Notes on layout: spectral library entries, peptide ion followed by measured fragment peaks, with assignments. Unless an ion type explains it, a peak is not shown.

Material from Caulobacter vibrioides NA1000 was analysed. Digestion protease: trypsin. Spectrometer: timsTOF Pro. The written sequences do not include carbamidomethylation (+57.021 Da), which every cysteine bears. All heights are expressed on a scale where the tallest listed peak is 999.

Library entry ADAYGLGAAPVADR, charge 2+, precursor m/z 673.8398
361.179 35 y(3)
407.153 25 internal DAYG
435.248 36 y(9)^2
450.195 35 a(5)
478.195 115 b(5)
545.291 49 y(11)^2
557.303 344 y(5)
563.281 93 a(6)
580.799 39 y(12)^2
591.276 85 b(6)
628.341 262 y(6)
630.287 30 b(7)-H2O
699.378 286 y(7)
719.335 89 b(8)
756.398 999 y(8)
869.488 255 y(9)
926.508 508 y(10)
1089.566 92 y(11)
1143.582 55 y(12)-NH3
Confidence in the match: confident, 99%

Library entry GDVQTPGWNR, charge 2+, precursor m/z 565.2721
228.133 50 internal VQ
254.112 25 b(3)-H2O
272.125 56 b(3)
315.161 55 y(5)^2
383.156 23 b(4)-NH3
400.183 22 b(4)
475.244 18 y(3)
484.203 65 b(5)-NH3
501.231 104 b(5)
527.753 16 y(9)-H2O^2
532.261 113 y(4)
612.288 14 y(5)-NH3
629.315 999 y(5)
730.359 480 y(6)
823.386 14 b(8)-H2O
840.413 77 y(7)-H2O
858.418 151 y(7)
939.471 42 y(8)-H2O
Confidence in the match: confident, 99%

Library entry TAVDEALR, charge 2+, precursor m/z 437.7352
271.174 27 y(2)-NH3
286.141 14 internal AVD
316.114 60 internal DEA
342.216 30 y(3)-NH3
344.147 29 internal VDE
359.239 134 y(3)
387.185 20 b(4)
429.198 14 internal DEAL
470.274 38 y(4)-H2O
488.282 295 y(4)
586.284 22 y(5)-NH3
603.309 999 y(5)
684.366 31 y(6)-H2O
685.344 15 y(6)-NH3
702.376 956 y(6)
773.415 203 y(7)
Confidence in the match: confident, 99%

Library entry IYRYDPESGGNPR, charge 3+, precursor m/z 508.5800
272.167 53 y(2)
347.668 46 b(5)-NH3^2
356.172 57 b(5)^2
386.218 47 y(3)
433.254 36 b(3)
443.236 54 y(4)
500.255 522 y(5)
503.735 33 b(8)-H2O^2
569.284 29 y(6)-H2O
587.289 999 y(6)
596.318 46 b(4)
598.261 363 internal YRYD
615.295 42 y(11)-H2O^2
693.327 86 b(5)-H2O
698.316 166 y(7)-H2O
705.822 119 y(12)^2
711.346 643 b(5)
716.341 117 y(7)
795.383 163 y(8)-H2O
808.398 183 b(6)
813.388 180 y(8)
909.442 42 a(7)
937.443 83 b(7)
1247.569 126 y(11)
1392.636 182 y(12)-H2O
Confidence in the match: confident, 99%